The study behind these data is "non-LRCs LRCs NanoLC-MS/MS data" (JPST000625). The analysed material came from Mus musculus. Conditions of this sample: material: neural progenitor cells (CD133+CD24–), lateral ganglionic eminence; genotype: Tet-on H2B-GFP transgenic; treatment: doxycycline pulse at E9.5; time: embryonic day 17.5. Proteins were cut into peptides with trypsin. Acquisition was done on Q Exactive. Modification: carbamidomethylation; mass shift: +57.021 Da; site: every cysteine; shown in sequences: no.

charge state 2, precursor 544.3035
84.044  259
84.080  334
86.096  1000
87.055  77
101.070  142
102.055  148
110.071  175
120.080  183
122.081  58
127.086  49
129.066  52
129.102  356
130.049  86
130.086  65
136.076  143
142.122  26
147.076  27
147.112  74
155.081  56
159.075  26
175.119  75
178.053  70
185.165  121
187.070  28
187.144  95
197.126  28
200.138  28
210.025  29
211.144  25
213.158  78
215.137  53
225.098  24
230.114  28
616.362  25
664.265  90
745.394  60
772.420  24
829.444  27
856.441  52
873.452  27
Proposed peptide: LTQEEINLK - 90%
Modifications: none
Molecular formula: C47H82N12O17
Precursor mass error: +0.3 ppm
Protein: Structural maintenance of chromosomes protein 4 (Smc4, Q8CG47)
Protein's organism: Mus musculus
Measured neutral mass: 1086.592 Da
Ion assignments: 84.044 = Imm-E-H2O, 84.080 = Imm-K-NH3, 86.096 = Imm-L/I, 87.055 = Imm-N, 101.070 = Imm-Q, 102.055 = Imm-E, 129.102 = y1-H2O, 130.086 = y1-NH3, 147.112 = y1, 187.144 = a2, 197.126 = b2-H2O, 215.137 = b2, 616.362 = y5, 856.441 = y7-NH3, 873.452 = y7